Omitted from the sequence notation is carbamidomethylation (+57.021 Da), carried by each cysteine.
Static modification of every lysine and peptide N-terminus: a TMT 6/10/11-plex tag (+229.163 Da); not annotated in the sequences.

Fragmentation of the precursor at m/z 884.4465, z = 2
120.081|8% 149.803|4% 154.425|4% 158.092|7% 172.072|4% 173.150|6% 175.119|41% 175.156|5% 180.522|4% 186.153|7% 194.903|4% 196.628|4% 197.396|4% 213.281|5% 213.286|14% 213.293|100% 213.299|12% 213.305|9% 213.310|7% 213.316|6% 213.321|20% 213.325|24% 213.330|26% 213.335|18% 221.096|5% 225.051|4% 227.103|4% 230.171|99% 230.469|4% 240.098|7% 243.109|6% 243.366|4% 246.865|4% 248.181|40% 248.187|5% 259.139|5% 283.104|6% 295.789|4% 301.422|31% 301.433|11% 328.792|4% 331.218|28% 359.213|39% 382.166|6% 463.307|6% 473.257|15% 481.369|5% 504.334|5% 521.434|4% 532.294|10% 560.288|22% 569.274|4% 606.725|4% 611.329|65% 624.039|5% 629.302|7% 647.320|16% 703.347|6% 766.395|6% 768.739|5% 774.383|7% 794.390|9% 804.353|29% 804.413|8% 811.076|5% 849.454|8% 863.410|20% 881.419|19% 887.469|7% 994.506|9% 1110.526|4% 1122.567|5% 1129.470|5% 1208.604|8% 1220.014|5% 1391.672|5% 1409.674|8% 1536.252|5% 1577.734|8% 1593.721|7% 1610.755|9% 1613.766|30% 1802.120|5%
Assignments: 120.081: F immonium | 158.092: y1-17 | 175.119: y1 | 230.171: tag ion | 243.109: int. AGN | 259.139: y2-17 | 331.218: a1 | 359.213: b1 | 473.257: b2 | 560.288: b3 | 647.320: b4 | 703.347: y6 | 766.395: a5 | 774.383: y7 | 794.390: b5 | 863.410: b6-18 | 881.419: b6 | 887.469: y8 | 994.506: b7 | 1122.567: b9 | 1208.604: y11 | 1391.672: y13-18 | 1409.674: y13
Candidate sequences: {"ENSSFSLAGNQQTR": 0.99}
PTMs: only the fixed ones; Formula: C70[13C]4H119N22[15N]O27; Calculated mass: 1766.8750 Da; Precursor mass error: +1.9 ppm; Matched intensity: 37%; Bonds covered: 10 of 13

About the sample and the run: organism=Mus musculus. Experimental condition: run type: fraction series; material: hippocampus; time: 12 months of age; extract: RIPA-insoluble fraction (8 M urea, 2% SDS); tmt mix: wild type and N40K transgenic; fraction: 34. Digest: trypsin. The peptide ions were fragmented by HCD; the mass spectrometer was Q Exactive HF.